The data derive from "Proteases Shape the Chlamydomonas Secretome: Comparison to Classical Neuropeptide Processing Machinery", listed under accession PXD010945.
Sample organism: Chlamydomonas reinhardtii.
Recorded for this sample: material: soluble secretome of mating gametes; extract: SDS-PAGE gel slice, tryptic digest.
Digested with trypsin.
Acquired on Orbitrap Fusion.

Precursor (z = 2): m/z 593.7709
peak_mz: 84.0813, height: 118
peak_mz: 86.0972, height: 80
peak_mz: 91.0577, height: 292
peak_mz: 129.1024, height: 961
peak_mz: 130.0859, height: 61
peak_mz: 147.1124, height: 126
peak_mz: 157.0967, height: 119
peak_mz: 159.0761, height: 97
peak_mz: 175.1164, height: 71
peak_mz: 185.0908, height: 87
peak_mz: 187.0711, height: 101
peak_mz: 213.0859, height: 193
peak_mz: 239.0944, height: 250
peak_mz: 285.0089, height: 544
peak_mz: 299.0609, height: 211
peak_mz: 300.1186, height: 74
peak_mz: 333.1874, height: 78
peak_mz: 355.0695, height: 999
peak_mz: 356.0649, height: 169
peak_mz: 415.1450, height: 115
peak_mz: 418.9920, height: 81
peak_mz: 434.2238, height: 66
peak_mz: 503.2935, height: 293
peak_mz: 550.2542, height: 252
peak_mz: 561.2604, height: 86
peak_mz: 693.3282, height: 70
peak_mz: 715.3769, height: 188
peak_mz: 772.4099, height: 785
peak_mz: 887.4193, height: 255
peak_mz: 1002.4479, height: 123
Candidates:
* SPDDGPDGITGR - secure
Modifications: none
Theoretical neutral mass: 1185.5262 Da
Explained intensity: 25%
Bond coverage: 8 of 11
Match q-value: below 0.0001
Precursor neutral mass: 1185.527 Da
Fragment matches:
mz,ion
503.29,y5
887.42,y9
550.25,y11^2
715.38,y7
1002.45,y10
157.10,a2
415.15,b4
185.09,b2
86.10,imm(L/I)
333.19,y3
300.12,b3
175.12,y1